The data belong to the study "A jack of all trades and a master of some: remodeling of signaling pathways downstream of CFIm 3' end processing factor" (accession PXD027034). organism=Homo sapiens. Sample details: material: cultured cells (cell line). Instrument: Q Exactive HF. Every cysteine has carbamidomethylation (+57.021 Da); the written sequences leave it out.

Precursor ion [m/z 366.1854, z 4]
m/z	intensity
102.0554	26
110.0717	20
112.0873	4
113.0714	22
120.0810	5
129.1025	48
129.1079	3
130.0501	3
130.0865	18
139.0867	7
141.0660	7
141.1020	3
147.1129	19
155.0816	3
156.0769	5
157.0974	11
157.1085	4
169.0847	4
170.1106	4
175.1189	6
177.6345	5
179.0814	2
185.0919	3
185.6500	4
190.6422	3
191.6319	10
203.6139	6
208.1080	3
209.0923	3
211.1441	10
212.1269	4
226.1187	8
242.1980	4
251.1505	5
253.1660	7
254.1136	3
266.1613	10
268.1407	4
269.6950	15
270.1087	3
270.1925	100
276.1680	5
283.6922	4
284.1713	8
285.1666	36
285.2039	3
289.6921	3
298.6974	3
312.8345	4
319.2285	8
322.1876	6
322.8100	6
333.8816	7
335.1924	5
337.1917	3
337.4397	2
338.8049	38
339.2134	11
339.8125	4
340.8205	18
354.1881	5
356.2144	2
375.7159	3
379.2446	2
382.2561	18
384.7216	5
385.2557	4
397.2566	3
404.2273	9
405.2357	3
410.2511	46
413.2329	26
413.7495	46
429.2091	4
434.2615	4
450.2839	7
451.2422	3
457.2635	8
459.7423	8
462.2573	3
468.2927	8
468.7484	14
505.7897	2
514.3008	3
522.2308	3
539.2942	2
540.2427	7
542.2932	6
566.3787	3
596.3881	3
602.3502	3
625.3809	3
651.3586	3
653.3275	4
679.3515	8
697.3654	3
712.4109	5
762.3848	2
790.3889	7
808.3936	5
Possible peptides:
#1 RLS(ph)AEGGDKALHK - 99%
Modified residues: phosphorylation on S3 | Theoretical neutral mass: 1460.7137 Da | Precursor error: -0.8 ppm | Intensity explained: 46% | Bond coverage: 9 of 12 | From protein: Zinc finger SWIM domain-containing protein 8 (ZSWIM8, A7E2V4) | Position in protein: 565-577 | Protein's organism: Homo sapiens | Precursor neutral mass: 1460.712 Da
Fragment ions:
270.1925: b2
129.1025: y1-H2O
410.2511: b4-H3PO4
102.0554: imm E
413.2329: y8²⁺
110.0717: imm H
147.1129: y1
130.0865: y1-NH3
468.7484: y9-H2O²⁺
339.2134: b3-H3PO4
266.1613: y2-H2O
404.2273: y8-H2O²⁺
468.2927: y4
284.1713: y2
450.2839: y4-H2O
253.1660: b2-NH3
322.1876: int ALH
384.7216: y7²⁺
170.1106: b3-H3PO4²⁺
242.1980: a2
112.0873: imm R-NH3
596.3881: y5
375.7159: y7-H2O²⁺
397.2566: y3
298.6974: y5²⁺
379.2446: y3-H2O
356.2144: y6²⁺
539.2942: b5-H3PO4